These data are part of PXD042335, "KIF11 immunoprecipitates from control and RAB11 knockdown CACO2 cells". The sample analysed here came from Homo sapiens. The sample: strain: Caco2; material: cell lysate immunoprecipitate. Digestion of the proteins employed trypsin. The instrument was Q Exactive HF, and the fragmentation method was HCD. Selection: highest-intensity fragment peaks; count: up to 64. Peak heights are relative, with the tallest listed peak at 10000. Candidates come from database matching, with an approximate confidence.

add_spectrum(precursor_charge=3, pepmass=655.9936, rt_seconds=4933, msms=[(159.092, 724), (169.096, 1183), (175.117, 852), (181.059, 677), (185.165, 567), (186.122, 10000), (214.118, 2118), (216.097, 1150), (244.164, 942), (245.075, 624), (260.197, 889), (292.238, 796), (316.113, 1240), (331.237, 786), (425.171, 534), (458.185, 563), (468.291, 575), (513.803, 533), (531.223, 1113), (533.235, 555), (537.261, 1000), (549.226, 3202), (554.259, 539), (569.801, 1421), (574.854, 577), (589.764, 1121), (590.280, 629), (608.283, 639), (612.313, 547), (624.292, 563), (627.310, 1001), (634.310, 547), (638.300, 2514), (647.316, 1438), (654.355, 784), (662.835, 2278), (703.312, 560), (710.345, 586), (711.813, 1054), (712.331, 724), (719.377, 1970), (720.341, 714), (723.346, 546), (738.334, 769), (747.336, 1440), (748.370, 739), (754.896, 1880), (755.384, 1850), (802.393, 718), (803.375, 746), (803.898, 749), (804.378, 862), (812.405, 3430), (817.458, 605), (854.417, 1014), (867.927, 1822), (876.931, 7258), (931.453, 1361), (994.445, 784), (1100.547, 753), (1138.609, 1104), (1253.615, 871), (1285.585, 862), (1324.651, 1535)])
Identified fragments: 260.197 = y2 | 331.237 = y3 | 468.291 = y4 | 654.355 = y6 | 1138.609 = y10 | 569.801 = y10++ | 1253.615 = y11 | 627.310 = y11++ | 1324.651 = y12 | 662.835 = y12++ | 719.377 = y13++ | 754.896 = y14++ | 812.405 = y15++ | 876.931 = y16++ | 214.118 = b2 | 458.185 = b4 | 803.898 = y15-NH3++ | 867.927 = y16-H2O++ | 624.292 = b6-H2O | 186.122 = a2 | 245.075 = internal Q[+0.9840]D | 316.113 = internal Q[+0.9840]DA
Leading candidate: NVQ[+0.9840]DAIADAEQRGEHALK
P(correct): 0.99
Formula: C81H132N26O31
Error: +1.9 ppm
Intensity explained: 53%
Bonds covered: 11 of 17
Protein match: Keratin, type II cytoskeletal 2 epidermal (KRT2, P35908)
Protein positions: 419-436
Species: Homo sapiens
Measured neutral mass: 1964.959 Da
Order not fixed by the main ion series: N1-V2, A9-R12, G13-E14, L17-K18